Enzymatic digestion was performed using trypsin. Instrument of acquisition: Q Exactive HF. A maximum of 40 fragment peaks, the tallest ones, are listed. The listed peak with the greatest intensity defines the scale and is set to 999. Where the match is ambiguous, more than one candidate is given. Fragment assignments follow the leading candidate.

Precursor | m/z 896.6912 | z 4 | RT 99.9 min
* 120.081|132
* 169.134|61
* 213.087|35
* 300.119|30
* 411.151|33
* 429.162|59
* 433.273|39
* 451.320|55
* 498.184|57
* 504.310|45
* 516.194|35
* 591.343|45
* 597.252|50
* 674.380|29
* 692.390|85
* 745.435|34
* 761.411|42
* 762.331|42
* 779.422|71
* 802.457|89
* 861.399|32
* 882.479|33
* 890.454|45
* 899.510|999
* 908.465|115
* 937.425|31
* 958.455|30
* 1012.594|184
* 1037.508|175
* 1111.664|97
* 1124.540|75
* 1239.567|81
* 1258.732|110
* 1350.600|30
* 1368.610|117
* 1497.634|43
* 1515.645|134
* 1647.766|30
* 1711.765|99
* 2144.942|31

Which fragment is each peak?
899.510 → y8
1012.594 → y9
1037.508 → b7
1515.645 → b11
120.081 → F immonium
1368.610 → b10
908.465 → b6
1258.732 → y11
1711.765 → b13
1111.664 → y10
802.457 → y7
692.390 → b4
1239.567 → b9
1124.540 → b8
779.422 → b5
429.162 → int(PDSE)
591.343 → b3
890.454 → b6-H2O
504.310 → b2
1497.634 → b11-H2O
761.411 → b5-H2O
433.273 → b1
213.087 → int(PD)
516.194 → int(PDSES)
745.435 → y6
882.479 → y8-NH3
1647.766 → b13-CH4SO
300.119 → int(PDS)
1350.600 → b10-H2O
674.380 → b4-H2O

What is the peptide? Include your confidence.
(+304.21)-QASTSEESDEM(+15.99)PVPDSESVFVIPGSALLWR, 0.99

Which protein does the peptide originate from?
Oxysterol-binding protein-related protein 1 (Osbpl1a, Q8K4M9), residues 806 to 835.

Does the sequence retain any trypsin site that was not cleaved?
It has none.

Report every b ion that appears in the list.
b1, b2, b3, b4, b5, b6, b7, b8, b9, b10, b11 and b13.

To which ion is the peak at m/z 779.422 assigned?
m/z 779.422 represents b5, namely the first 5 residues (QASTS), charge 1+.